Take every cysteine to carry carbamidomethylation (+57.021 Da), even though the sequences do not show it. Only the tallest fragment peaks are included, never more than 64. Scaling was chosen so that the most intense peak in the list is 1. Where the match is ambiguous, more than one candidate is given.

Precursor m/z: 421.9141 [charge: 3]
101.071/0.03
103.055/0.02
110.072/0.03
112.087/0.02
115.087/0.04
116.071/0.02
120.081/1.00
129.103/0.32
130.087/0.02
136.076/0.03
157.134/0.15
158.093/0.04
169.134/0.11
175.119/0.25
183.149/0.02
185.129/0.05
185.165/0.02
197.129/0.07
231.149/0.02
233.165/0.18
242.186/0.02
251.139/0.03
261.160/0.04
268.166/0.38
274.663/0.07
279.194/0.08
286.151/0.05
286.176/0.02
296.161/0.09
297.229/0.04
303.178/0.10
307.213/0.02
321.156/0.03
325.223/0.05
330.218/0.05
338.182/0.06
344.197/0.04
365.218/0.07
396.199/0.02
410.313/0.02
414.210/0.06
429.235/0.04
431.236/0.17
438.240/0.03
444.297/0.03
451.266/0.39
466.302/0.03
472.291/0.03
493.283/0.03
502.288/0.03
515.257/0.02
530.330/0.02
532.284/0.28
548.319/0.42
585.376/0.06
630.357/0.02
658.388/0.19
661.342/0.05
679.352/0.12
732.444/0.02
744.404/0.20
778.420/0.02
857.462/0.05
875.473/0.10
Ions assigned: {"imm. F": 120.081, "y4+": 532.284, "y1+": 175.119, "a2+": 233.165, "y3+": 431.236, "y5+": 679.352, "internal PV-CO": 169.134, "y7+": 875.473, "y2+": 303.178, "internal PV": 197.129, "b5+": 585.376, "y3-NH3+": 414.210, "internal KPV": 325.223, "y5-H2O+": 661.342, "y2-NH3+": 286.151, "y7-H2O+": 857.462, "y7-H2O++": 429.235, "b2+": 261.160, "internal PVF": 344.197, "y1-NH3+": 158.093, "y8-H2O++": 493.283, "y7++": 438.240, "imm. Q": 101.071, "internal KPVF": 472.291, "y8++": 502.288, "internal LK": 242.186, "y4-NH3+": 515.257, "b6+": 732.444, "y6+": 778.420, "imm. R-NH3": 112.087}
Possible identities:
- FLKPVFTQQR [confident, 99%]
Precursor mass error: +5.5 ppm; Share of listed intensity explained: 51%

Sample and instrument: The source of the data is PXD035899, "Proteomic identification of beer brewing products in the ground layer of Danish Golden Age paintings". Palaeoproteomic analysis of the ground layer of canvas paintings from the Danish Golden Age, to identify the protein-based materials used. Samples from ten paintings were digested and measured by LC-MS/MS alongside laboratory blanks, and the data were also processed with a metabolomics workflow. Sample conditions: material: painting ground layer (canvas). The digesting enzyme was trypsin. MS instrument: Q Exactive HF | fragmentation: HCD.